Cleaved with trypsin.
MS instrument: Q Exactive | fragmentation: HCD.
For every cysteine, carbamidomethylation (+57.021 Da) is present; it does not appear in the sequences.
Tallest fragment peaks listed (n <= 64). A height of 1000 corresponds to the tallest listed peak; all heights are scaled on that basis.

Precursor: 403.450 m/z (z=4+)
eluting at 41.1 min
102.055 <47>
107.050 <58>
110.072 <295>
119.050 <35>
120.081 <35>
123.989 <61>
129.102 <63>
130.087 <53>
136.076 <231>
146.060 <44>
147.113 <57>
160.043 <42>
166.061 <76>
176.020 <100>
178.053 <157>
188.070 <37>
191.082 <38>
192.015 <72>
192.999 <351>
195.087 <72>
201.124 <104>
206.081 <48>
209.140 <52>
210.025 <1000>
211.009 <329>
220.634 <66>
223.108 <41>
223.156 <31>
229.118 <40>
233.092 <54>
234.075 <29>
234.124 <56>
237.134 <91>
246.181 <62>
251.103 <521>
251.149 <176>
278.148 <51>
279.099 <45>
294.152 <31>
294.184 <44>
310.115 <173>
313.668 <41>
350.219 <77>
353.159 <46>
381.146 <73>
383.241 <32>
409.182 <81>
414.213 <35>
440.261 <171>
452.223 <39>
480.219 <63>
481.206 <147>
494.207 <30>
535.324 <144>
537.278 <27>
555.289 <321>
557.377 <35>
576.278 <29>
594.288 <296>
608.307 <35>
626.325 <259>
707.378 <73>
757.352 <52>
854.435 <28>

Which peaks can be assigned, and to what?
| m/z | ion |
|---|---|
| 102.06 | immonium E |
| 110.07 | immonium H |
| 129.10 | y1-H2O |
| 130.09 | y1-NH3 |
| 136.08 | immonium Y |
| 147.11 | y1 |
| 220.63 | y4 2+ |
| 246.18 | y2 |
| 251.10 | a2 |
| 278.15 | y5 2+ |
| 279.10 | b2 |
| 310.12 | DGH internal |
| 313.67 | y6 2+ |
| 350.22 | IHV internal |
| 383.24 | y3 |
| 409.18 | DGHV internal |
| 414.21 | YIH internal |
| 440.26 | y4 |
| 481.21 | HVED internal |
| 537.28 | y5-H2O |
| 555.29 | y5 |
| 626.33 | y6 |
| 757.35 | b6 |
| 854.44 | y8 |

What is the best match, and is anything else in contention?
DYIHVEDLADGHVK
Probability correct: 99%